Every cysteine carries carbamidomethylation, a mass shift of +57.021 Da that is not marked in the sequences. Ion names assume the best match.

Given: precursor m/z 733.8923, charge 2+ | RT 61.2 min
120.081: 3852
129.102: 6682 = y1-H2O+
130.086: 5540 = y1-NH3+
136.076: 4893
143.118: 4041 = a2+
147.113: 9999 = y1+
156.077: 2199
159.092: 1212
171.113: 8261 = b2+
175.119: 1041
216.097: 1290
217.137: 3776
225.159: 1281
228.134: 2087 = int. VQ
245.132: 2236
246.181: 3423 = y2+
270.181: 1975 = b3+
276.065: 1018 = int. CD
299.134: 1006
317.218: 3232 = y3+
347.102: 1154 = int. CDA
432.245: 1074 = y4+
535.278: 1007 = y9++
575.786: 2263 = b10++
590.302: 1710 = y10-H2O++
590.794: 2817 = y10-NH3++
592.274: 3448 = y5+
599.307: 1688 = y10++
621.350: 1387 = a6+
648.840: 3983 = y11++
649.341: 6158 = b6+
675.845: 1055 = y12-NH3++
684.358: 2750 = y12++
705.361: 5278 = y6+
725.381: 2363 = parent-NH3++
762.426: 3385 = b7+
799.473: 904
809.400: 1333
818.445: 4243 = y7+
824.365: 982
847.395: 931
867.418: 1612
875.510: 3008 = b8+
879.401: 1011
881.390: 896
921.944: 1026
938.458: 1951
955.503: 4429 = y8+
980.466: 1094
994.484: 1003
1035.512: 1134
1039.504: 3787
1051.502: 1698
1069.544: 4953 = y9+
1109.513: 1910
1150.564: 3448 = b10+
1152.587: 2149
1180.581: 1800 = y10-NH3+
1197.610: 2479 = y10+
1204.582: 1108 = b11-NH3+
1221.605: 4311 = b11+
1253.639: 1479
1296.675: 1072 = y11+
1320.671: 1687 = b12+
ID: VAVQNHIICDAVK
Confidence in the match: 0.99
Runners-up: none found
PTMs: only the fixed ones
Elemental formula: C63H107N19O19S
Calculated mass: 1465.7711 Da
Intensity explained: 72%
Bonds covered: 12 of 12
Source protein: Complement C3 (LOC127354389, A0A8C4HN87)
Neutral mass: 1465.770 Da
Order not shown by the fragments: none

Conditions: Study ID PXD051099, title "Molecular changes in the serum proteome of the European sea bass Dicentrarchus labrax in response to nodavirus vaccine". Source species: Dicentrarchus labrax. The sample: material: blood serum. The proteins were cleaved with trypsin. The mass spectrometer was Orbitrap Exploris 480.